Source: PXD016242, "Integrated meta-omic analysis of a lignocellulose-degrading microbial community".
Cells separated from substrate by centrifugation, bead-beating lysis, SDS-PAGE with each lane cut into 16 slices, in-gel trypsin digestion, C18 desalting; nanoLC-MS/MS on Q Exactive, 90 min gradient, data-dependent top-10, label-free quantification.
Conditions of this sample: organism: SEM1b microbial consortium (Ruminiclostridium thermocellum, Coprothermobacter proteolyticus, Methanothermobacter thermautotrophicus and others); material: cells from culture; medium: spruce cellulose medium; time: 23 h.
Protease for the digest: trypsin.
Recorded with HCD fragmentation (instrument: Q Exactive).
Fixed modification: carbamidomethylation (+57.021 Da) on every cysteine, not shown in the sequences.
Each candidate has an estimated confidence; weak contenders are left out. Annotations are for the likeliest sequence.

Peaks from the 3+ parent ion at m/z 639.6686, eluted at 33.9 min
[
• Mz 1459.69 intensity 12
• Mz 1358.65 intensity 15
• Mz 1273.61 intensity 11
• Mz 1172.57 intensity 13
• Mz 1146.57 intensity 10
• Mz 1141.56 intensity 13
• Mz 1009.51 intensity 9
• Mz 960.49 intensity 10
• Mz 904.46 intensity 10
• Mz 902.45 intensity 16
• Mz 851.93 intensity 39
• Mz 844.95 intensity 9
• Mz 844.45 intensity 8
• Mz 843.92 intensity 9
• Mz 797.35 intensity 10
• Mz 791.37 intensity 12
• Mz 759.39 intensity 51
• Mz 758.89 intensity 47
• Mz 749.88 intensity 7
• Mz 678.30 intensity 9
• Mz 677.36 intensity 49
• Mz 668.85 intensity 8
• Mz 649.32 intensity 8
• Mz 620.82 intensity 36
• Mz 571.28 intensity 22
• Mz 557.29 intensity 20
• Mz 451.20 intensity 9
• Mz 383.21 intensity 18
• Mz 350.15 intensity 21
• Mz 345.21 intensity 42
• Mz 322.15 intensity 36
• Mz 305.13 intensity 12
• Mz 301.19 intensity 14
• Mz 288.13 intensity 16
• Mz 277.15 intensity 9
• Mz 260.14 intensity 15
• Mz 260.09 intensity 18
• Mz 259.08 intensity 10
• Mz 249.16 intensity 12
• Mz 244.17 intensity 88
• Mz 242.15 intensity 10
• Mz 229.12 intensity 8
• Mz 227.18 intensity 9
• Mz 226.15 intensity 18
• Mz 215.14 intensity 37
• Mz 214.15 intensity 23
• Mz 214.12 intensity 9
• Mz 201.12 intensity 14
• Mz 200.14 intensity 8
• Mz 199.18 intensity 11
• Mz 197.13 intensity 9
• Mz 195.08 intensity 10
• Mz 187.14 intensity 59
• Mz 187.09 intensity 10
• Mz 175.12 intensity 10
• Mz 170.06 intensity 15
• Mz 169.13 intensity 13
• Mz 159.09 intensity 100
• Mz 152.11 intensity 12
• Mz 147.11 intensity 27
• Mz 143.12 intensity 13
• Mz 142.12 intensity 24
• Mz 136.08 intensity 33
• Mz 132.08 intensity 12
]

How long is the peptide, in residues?
Peptide length = 16 residues.

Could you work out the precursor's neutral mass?
Applying (m/z − 1.00728) × 3 yields 1915.984 Da.

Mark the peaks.
147.11 → y1 +K
244.17 → y2 +P
345.21 → y3 +T
557.29 → y5 +PD
1141.56 → y10
571.28 → y10^2
620.82 → y11^2 +V
758.89 → y13^2 +YL
851.93 → y14^2 +W
902.45 → y15^2 +T
215.14 → b2 +LT
677.36 → b5 +WYL
226.15 → y2-H2O
668.85 → y12-NH3^2
749.88 → y13-H2O^2
197.13 → b2-H2O
383.21 → b3-H2O
187.14 → a2
249.16 → int YL-CO
260.14 → int TW-CO
277.15 → int YL
288.13 → int TW
322.15 → int WY-CO
350.15 → int WY
451.20 → int TWY
136.08 → imm(Y)
159.09 → imm(W)
759.39 → y13^2 isotope

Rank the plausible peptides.
  LTWYLVGNRQEPDTPK (99%)

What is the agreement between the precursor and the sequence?
The m/z should be 639.6670 in theory, so the error is +2.5 ppm.

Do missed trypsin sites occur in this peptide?
Cleavage was missed after R9, for a total of 1.